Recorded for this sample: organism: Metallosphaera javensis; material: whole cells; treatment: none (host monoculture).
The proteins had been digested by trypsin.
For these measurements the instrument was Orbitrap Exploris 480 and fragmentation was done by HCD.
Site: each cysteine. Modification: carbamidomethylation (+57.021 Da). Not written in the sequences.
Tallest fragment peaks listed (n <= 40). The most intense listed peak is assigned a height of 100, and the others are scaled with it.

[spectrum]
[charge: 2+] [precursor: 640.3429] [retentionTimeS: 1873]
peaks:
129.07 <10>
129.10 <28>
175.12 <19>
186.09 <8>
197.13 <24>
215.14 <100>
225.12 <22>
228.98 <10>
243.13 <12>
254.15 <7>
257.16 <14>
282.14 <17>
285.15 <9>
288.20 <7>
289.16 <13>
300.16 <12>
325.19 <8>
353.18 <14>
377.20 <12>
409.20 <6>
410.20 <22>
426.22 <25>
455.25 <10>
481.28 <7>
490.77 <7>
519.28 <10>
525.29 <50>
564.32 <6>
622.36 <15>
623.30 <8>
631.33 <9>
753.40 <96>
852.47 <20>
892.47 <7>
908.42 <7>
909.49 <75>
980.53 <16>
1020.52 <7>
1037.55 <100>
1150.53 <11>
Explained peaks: none
Best match: no reliable match
Observed mass: 1278.671 Da